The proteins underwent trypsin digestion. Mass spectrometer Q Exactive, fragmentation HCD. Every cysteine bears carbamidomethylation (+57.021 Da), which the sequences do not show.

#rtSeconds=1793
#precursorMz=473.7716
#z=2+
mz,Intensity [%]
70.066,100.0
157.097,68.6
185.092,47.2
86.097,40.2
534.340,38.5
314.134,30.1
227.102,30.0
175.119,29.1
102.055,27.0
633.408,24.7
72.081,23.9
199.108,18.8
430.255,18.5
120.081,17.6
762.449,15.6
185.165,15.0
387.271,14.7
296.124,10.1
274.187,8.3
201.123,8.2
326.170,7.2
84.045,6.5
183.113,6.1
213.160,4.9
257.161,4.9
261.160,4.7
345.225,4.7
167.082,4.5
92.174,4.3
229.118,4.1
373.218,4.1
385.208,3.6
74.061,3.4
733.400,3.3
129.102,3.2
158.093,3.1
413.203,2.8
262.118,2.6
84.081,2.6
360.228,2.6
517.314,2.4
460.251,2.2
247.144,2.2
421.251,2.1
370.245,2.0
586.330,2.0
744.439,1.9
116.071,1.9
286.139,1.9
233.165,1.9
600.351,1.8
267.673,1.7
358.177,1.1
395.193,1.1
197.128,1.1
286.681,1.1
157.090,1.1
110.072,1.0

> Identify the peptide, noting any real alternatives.
SPEVFLVR
Match confidence: 0.99

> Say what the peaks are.
ion	m/z
imm. P	70.066
imm. V	72.081
imm. E-H2O	84.045
imm. L/I	86.097
imm. E	102.055
imm. F	120.081
a2+	157.097
y1-NH3+	158.093
b2-H2O+	167.082
y1+	175.119
b2+	185.092
internal-LV-CO	185.165
internal-PE-CO	199.108
internal-EV-CO	201.123
internal-LV	213.160
internal-PE	227.102
internal-EV	229.118
internal-FL-CO	233.165
internal-VF	247.144
y2-NH3+	257.161
internal-FL	261.160
y4++	267.673
y2+	274.187
a3+	286.139
b3-H2O+	296.124
b3+	314.134
internal-PEV	326.170
internal-VFL	360.228
y3-NH3+	370.245
y6-NH3++	373.218
a4+	385.208
y3+	387.271
b4-H2O+	395.193
b4+	413.203
y7-H2O++	421.251
y7++	430.255
y4-NH3+	517.314
y4+	534.340
y5+	633.408
y6-H2O+	744.439
y6+	762.449

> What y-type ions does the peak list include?
y1, y2, y3, y4, y5, y6 and y7.